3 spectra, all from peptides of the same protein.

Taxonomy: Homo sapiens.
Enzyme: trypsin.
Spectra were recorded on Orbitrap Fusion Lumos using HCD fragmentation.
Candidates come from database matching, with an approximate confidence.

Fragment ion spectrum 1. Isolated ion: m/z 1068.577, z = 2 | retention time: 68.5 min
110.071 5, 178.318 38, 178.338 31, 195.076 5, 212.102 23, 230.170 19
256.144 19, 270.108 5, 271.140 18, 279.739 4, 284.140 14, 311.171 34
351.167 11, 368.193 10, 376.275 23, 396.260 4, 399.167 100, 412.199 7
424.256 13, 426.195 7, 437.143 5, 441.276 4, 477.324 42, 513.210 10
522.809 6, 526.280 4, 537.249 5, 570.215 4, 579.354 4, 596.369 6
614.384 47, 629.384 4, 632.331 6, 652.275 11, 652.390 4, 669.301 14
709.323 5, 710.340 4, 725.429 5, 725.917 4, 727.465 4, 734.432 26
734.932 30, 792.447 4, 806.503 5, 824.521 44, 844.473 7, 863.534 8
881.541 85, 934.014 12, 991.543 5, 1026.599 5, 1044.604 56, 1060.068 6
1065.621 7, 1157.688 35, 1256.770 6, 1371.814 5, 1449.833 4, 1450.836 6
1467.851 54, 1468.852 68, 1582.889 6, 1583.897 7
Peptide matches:
1. VGNPWDPNVLYGPLHTK(tmt)	99%
Ion assignments:
110.071,H immonium
212.102,internal-NP
230.170,whole tag
256.144,internal-PW-CO
271.140,b3+
284.140,internal-PW
311.171,internal-PNV
351.167,b4-NH3+
368.193,b4+
376.275,y1+
399.167,internal-PWD
424.256,internal-PNVL
426.195,internal-DPNV
477.324,y2+
513.210,internal-NPWD
537.249,b5-NH3+
579.354,y8++
596.369,y3-H2O+
614.384,y3+
652.275,b6-NH3+
669.301,b6+
725.429,y11-H2O++
725.917,y11-NH3++
727.465,y4+
734.432,y11++
734.932,y11++ isotope
806.503,y5-H2O+
824.521,y5+
863.534,y6-H2O+
881.541,y6+
1026.599,y7-H2O+
1044.604,y7+
1060.068,p-NH3++
1157.688,y8+
1256.770,y9+
1449.833,y11-H2O+
1450.836,y11-NH3+
1467.851,y11+
1468.852,y11+ isotope
1582.889,y12+
1583.897,y12+ isotope

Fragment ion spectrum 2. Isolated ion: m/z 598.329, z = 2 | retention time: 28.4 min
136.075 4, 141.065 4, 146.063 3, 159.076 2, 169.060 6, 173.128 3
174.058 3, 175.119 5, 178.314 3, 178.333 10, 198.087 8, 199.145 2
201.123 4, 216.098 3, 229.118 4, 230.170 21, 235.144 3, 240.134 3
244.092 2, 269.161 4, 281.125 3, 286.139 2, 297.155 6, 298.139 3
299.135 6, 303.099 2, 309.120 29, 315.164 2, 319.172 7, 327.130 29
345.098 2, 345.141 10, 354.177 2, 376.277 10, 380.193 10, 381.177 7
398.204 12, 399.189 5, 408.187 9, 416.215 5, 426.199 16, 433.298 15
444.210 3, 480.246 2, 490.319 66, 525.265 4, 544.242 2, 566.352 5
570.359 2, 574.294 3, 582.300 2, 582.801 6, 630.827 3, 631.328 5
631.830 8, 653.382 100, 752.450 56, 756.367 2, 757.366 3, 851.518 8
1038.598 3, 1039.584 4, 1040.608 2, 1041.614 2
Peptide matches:
1. EGGTVVYGGK(tmt)	99%
Ion assignments:
136.075,Y immonium
159.076,a2+
169.060,b2-H2O+
173.128,internal-TV-CO
199.145,internal-VV
201.123,internal-TV
216.098,a3+
230.170,whole tag
244.092,b3+
315.164,internal-GGTV
327.130,b4-H2O+
345.141,b4+
376.277,y1+
416.215,a5+
426.199,b5-H2O+
433.298,y2+
444.210,b5+
490.319,y3+
525.265,b6-H2O+
653.382,y4+
752.450,y5+
851.518,y6+

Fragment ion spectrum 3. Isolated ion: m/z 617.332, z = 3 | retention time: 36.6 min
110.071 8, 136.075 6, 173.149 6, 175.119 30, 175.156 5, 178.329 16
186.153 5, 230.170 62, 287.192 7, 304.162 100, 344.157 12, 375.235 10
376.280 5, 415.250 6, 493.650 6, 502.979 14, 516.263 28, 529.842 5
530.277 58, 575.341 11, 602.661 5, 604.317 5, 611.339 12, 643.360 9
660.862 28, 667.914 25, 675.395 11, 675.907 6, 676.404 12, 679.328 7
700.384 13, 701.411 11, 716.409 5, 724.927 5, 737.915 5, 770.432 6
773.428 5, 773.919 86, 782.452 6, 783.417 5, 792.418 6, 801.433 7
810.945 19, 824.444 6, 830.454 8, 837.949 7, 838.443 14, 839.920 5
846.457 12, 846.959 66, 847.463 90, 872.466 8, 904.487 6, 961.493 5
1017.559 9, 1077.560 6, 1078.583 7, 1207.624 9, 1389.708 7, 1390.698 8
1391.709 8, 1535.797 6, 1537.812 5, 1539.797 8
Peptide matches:
1. (tmt)-GGADIGTAMAK(tmt)DER	99%
Ion assignments:
175.119,y1+
230.170,whole tag
287.192,b1+
304.162,y2+
415.250,b3+
530.277,b4+
604.317,y9++
643.360,b5+
660.862,y10++
700.384,b6+
716.409,b11++
773.919,b12++
783.417,b7-H2O+
801.433,b7+
830.454,y5-NH3+
838.443,b13++
872.466,b8+
961.493,y6-NH3+
1207.624,y9+

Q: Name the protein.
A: Alpha-aminoadipic semialdehyde dehydrogenase (ALDH7A1, P49419).

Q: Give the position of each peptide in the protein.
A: GGADIGTAMAKDER (253-266), VGNPWDPNVLYGPLHTK (359-375), EGGTVVYGGK (391-400).

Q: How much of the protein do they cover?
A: Coverage 8% (41/539 residues).